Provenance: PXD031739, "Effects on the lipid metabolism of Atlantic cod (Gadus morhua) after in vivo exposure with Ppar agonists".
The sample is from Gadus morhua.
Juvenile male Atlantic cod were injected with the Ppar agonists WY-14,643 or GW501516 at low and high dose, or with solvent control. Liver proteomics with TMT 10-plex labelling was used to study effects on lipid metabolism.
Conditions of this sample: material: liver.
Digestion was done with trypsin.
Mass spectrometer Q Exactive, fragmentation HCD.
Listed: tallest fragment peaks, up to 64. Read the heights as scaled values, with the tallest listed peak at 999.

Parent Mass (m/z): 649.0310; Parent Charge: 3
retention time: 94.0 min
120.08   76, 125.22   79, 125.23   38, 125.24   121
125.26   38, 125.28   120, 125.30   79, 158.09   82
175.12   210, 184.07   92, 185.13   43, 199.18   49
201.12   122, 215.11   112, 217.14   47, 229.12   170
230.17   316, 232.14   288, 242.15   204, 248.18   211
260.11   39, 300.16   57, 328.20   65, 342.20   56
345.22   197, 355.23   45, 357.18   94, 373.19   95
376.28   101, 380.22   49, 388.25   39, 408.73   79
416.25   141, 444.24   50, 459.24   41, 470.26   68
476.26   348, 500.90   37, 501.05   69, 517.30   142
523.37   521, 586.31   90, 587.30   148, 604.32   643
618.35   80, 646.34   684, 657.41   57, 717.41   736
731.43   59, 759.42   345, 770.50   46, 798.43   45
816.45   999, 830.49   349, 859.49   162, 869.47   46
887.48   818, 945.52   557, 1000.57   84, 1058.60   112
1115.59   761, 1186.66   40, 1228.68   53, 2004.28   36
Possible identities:
  [TMT6plex]-WTELGALDILQMLGR	very strong, 99%
Mods: a TMT 6/10/11-plex tag on the N-terminus | Precursor error: +0.3 ppm | Backbone bonds with an ion: 14 of 14 | Source protein: U5 small nuclear ribonucleoprotein 200 kDa helicase (SNRNP200, A0A8C4Z191) | Precursor neutral mass: 1944.071 Da
Identified fragments: 816.45 = b5 | 887.48 = b6 | 1115.59 = b8 | 717.41 = y6 | 646.34 = b3 | 604.32 = y5 | 945.52 = y8 | 830.49 = y7 | 476.26 = y4 | 759.42 = b4 | 230.17 = tag ion | 232.14 = y2 | 175.12 = y1 | 242.15 = internal LQ | 345.22 = y3 | 229.12 = internal LD | 859.49 = a6 | 587.30 = y5-NH3 | 517.30 = b2 | 416.25 = b1 | 201.12 = internal LD-CO | 1058.60 = y9 | 215.11 = y2-NH3 | 373.19 = internal LQM | 357.18 = internal GALD | 1000.57 = b7 | 158.09 = y1-NH3 | 618.35 = a3 | 470.26 = internal DILQ | 328.20 = y3-NH3 | 731.43 = a4 | 300.16 = internal ELG | 342.20 = internal LDI | 1228.68 = b9 | 869.47 = b6-H2O | 355.23 = internal ILQ | 798.43 = b5-H2O | 185.13 = internal AL | 459.24 = y4-NH3 | 1186.66 = y11 | 260.11 = internal QM | 388.25 = a1